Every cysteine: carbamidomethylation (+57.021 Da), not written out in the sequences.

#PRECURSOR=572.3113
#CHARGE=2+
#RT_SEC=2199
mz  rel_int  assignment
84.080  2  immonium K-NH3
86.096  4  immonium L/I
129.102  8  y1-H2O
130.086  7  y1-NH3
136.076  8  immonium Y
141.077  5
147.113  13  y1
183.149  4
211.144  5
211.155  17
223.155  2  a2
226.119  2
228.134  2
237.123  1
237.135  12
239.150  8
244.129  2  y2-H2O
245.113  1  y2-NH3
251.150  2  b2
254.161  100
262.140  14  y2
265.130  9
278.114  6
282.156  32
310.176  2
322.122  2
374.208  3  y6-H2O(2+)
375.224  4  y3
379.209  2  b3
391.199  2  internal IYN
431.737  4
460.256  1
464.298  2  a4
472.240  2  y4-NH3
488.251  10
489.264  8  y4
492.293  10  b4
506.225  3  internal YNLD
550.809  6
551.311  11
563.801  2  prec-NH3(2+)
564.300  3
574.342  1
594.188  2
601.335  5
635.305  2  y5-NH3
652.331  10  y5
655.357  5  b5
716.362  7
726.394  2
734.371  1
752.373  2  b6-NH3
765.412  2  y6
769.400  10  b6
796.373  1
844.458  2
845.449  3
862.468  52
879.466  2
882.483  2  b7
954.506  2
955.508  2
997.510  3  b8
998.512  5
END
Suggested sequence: HLQIYNLDK
Reliability: 75%

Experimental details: Sample from Prevotella intermedia ATCC 25611 = DSM 20706. The sample: strain: ATCC 25611. Peptides were produced with trypsin as the protease. Acquisition was done on Orbitrap Fusion Lumos.